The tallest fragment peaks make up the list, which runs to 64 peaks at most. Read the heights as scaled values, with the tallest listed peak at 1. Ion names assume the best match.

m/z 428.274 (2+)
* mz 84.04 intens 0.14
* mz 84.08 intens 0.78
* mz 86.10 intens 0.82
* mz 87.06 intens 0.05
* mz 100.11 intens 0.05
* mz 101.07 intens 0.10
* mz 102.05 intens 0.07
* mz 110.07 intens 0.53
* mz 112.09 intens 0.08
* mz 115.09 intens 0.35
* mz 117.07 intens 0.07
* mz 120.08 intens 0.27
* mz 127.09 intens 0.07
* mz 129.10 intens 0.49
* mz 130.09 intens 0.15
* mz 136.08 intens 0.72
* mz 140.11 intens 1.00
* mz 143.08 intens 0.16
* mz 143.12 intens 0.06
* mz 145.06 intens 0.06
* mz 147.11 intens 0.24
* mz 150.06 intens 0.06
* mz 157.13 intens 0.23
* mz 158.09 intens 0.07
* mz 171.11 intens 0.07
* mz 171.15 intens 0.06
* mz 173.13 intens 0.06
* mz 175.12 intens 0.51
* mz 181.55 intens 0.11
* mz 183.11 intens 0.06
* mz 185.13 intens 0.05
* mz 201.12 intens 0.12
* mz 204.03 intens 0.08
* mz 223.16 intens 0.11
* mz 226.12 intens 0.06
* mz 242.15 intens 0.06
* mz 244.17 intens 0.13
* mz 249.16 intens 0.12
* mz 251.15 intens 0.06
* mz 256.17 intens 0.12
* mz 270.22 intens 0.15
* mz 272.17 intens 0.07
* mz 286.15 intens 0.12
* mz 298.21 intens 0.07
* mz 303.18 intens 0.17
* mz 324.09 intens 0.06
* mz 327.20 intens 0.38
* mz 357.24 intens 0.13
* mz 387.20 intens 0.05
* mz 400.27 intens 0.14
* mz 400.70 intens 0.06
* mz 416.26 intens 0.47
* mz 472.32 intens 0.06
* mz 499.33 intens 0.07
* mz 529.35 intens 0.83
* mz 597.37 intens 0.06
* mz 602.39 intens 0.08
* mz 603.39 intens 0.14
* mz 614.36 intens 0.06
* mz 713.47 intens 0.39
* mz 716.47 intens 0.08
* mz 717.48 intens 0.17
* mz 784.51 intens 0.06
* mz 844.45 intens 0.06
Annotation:
* 175.12 = y_1
* 303.18 = y_2
* 416.26 = y_3
* 529.35 = y_4
* 713.47 = y_5
* 357.24 = y_5(2+)
* 784.51 = y_6
* 143.08 = b_2
* 327.20 = b_3
* 158.09 = y_1-NH3
* 286.15 = y_2-NH3
* 115.09 = a_2
* 84.04 = imm(Q-NH3)
* 86.10 = imm(L/I)
* 101.07 = imm(Q)
* 112.09 = imm(R-NH3)
First choice: AAK[Propionyl]LIQR (confidence 0.90)
Bonds covered: 6 of 6

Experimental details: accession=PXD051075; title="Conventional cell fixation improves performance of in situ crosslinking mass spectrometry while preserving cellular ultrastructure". The study's record names Escherichia coli and Homo sapiens. Conditions of this sample: strain: A549; material: cells; treatment: 4% formaldehyde fixation; dose: 1 mM labeling reagent; time: 30 min labeling; medium: Ham's F-12K with 10% FBS. The protein sample was treated with trypsin for digestion. Which instrument and fragmentation? Orbitrap Eclipse and HCD.